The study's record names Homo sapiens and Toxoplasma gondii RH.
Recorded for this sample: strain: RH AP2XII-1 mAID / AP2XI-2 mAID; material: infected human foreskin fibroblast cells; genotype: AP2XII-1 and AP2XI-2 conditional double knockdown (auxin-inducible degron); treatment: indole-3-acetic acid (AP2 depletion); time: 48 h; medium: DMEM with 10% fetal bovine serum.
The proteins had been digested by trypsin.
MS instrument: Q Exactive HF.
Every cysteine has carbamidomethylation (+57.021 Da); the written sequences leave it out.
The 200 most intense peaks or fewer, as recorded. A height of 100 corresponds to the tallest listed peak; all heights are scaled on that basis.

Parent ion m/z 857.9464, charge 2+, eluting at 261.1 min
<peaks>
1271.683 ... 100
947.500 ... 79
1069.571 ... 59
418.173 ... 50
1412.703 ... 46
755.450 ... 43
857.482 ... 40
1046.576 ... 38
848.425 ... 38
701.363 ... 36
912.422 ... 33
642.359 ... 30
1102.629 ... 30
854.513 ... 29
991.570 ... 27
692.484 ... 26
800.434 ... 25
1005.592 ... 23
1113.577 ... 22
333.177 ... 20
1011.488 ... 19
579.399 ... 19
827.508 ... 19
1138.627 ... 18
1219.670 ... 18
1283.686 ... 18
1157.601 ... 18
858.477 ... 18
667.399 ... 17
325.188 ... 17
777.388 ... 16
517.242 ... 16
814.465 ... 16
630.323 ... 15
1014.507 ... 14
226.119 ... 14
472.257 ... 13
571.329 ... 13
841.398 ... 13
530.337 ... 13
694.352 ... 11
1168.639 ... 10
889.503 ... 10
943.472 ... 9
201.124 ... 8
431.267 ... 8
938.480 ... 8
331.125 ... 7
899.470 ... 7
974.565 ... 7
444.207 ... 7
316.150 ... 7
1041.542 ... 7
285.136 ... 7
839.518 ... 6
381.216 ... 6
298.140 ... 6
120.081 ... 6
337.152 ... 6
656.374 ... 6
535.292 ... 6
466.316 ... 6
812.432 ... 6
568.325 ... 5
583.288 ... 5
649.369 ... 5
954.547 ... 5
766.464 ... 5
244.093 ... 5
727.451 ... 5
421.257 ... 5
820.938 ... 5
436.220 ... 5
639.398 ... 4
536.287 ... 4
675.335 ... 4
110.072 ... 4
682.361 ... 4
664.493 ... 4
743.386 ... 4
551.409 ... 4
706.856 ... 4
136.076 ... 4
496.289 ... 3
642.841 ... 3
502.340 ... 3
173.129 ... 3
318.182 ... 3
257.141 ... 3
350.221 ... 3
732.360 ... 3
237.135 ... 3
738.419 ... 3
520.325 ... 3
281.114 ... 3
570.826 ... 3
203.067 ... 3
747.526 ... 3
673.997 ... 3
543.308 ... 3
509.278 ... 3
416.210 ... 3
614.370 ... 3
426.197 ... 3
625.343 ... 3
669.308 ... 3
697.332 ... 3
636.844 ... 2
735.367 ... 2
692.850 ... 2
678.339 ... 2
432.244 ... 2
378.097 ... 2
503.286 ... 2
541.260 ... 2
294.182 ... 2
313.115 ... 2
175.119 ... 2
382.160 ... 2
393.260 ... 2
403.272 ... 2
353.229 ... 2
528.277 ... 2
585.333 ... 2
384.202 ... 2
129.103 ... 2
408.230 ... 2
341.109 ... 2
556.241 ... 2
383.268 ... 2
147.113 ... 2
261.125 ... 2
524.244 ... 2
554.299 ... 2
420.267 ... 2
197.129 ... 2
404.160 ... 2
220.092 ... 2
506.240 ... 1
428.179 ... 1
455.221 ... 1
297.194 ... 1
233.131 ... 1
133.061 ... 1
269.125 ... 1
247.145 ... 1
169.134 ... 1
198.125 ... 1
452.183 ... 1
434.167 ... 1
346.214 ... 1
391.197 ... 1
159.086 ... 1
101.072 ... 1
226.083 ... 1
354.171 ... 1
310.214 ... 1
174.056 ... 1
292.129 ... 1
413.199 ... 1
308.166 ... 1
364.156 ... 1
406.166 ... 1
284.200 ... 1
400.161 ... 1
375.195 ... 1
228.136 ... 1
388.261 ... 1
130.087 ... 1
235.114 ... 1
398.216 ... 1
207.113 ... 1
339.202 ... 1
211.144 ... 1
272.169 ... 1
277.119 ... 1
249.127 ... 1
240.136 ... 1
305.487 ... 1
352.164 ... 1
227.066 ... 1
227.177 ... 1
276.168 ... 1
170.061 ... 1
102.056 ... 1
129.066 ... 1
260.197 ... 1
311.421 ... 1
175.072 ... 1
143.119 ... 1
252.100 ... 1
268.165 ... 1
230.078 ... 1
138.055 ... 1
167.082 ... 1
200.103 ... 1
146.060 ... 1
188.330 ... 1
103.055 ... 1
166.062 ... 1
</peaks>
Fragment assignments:
101.072: immonium Q
110.072: immonium H
120.081: immonium F
173.129: a2
201.124: b2
281.114: y2
284.200: internal-VAL
298.140: b3-H2O
313.115: internal-SDQ-H2O
316.150: b3
318.182: internal-FVA
325.188: internal-PQV
331.125: internal-SDQ
346.214: internal-VFV
350.221: internal-LVH
383.268: internal-VALV
384.202: internal-VHF
400.161: y3-H2O
418.173: y3
421.257: internal-ALVH
426.197: b4-H2O
428.179: internal-SDQP
431.267: internal-FVAL
444.207: b4
472.257: internal-PQVF
517.242: y4
541.260: b5
571.329: internal-PQVFV
630.323: y5
642.359: internal-PQVFVA
701.363: y6
800.434: y7
947.500: y8
1046.576: y9
1157.601: y10-NH3
1271.683: y11
Assignment: LSDQPQVFVALVHFD 0.99
Chemical formula: C80H119N19O23
Precursor error: +3.3 ppm
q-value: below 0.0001
Source protein: Inhibitor of cysteine protease 2 (BN1205_020190, B9PFS7)
Position in protein: 244-258
Taxon: Toxoplasma gondii
Order not fixed by the main ion series: L1-S2, F14-D15